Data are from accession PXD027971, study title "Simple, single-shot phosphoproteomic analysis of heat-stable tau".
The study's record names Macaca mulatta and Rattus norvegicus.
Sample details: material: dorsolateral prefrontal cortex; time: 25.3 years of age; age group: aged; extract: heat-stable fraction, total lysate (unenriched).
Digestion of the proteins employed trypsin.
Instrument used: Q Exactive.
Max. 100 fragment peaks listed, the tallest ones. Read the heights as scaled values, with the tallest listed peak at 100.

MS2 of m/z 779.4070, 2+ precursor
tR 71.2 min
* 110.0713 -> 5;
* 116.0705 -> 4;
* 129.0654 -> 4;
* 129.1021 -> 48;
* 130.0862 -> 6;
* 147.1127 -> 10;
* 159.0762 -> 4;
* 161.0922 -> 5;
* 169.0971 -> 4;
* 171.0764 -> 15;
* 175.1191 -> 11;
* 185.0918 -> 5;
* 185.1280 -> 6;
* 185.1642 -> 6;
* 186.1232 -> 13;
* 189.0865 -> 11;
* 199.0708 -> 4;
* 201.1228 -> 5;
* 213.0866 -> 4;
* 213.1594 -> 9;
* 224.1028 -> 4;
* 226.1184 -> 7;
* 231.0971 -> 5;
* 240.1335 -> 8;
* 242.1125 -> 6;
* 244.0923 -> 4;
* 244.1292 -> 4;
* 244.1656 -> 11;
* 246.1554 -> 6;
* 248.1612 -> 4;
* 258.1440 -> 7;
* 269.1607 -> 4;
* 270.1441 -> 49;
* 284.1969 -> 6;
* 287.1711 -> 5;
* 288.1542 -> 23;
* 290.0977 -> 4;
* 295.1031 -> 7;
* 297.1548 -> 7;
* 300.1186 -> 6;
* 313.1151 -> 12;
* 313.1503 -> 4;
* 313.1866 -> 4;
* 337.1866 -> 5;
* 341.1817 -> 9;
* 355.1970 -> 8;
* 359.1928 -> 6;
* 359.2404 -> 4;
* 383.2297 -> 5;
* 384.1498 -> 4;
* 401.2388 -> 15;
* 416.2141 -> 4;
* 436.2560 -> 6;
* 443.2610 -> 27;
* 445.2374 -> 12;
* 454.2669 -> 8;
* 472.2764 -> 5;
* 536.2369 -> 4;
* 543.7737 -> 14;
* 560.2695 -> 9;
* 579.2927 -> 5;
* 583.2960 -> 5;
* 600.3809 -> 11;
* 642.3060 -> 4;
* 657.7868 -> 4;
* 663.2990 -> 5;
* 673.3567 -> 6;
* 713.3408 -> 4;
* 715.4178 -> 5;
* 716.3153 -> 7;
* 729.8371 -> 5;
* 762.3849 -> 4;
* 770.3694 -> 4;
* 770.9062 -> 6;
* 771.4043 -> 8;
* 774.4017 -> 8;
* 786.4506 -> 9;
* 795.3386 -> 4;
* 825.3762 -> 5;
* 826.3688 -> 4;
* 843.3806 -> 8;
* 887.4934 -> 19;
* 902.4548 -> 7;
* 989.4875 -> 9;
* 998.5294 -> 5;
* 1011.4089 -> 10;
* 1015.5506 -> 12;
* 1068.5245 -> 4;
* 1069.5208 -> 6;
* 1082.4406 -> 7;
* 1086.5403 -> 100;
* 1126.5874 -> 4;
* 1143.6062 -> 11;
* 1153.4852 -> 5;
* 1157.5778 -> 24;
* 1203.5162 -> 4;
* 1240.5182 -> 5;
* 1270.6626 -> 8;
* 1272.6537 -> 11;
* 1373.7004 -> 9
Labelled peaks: 129.10 y1-H2O; 130.09 y1-NH3; 147.11 y1; 161.09 a2; 169.10 int AP; 171.08 b2-H2O; 185.09 int PS; 185.13 int LA; 185.16 int VL-CO; 189.09 b2; 201.12 int TV; 213.16 int VL; 244.17 y2; 270.14 b3-H2O; 284.20 int VLA; 288.15 b3; 313.15 int PSQ; 341.18 y3-NH3; 383.23 b4-H2O; 401.24 b4; 445.24 y4; 454.27 b5-H2O; 472.28 b5; 543.77 y10²⁺; 560.27 y5; 579.29 y11²⁺; 642.31 int PSQTLD; 673.36 y6; 774.40 y7; 902.45 y8; 989.49 y9; 1068.52 y10-H2O; 1069.52 y10-NH3; 1086.54 y10; 1157.58 y11; 1270.66 y12
Best hit: STVLAPSQTLDSNPK [confident, 99%]
Modifications: none
Monoisotopic mass: 1556.8046 Da
Error: -3.3 ppm
Share of listed intensity explained: 54%
Cleavages seen: 12 of 14
Stretches of unproven order: S1-T2, S12-N13
Probably mixed in: GKTEQQTADQLLAR, 2+, precursor 779.92. Ions: 175.12 y1; 186.12 b2; 246.16 y2; 287.17 b3; 359.24 y3; 416.21 b4; 600.38 y5; 786.45 y7; 887.49 y8; 1015.55 y9; 1143.61 y10; 1272.65 y11; 1373.70 y12